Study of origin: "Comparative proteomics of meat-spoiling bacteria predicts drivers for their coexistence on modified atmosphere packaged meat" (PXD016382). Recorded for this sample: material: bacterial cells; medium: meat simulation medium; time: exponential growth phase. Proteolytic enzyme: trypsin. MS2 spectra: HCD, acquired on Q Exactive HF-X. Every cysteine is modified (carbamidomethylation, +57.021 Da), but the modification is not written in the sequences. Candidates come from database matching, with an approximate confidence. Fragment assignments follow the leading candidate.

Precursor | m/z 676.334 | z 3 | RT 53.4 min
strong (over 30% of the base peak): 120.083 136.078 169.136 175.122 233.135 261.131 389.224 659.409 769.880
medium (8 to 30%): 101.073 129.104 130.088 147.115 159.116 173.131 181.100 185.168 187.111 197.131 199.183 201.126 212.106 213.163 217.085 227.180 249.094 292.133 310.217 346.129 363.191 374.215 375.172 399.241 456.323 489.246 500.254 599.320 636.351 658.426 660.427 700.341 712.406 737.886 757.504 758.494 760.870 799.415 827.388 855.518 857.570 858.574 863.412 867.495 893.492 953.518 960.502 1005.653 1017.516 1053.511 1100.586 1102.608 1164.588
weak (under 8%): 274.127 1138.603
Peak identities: 233.135 (a2) | 136.078 (Imm-Y) | 120.083 (Imm-F) | 261.131 (b2) | 769.880 (y13++) | 1017.516 (y9) | 500.254 (y4) | 374.215 (b3) | 212.106 (int PN) | 217.085 (int TD) | 147.115 (y1) | 1164.588 (y10) | 363.191 (y3) | 375.172 (int PNY) | 129.104 (y1-H2O) | 199.183 (int LL-CO) | 489.246 (b4) | 953.518 (y9-CH4SO) | 249.094 (int TM(ox)) | 185.168 (int LV-CO) | 700.341 (b6) | 599.320 (y5) | 213.163 (int LV) | 1100.586 (y10-CH4SO) | 760.870 (y13-H2O++) | 197.131 (b2-CH4SO) | 130.088 (y1-NH3) | 712.406 (y6) | 827.388 (y14++) | 960.502 (y8) | 227.180 (int LL) | 863.412 (b7) | 310.217 (b3-CH4SO)
Ranking:
1) M(ox)LLDPNYFGTM(ox)LVHTDK (99%)
Modifications: oxidation on M1 and oxidation on M11
Elemental formula: C90H139N21O28S2
Monoisotopic mass: 2025.9540 Da
Explained intensity: 59%
Backbone bonds with an ion: 12 of 16
Protein: Phosphate acetyltransferase (pta, A0A1D2L2U4)
Organism: Brochothrix thermosphacta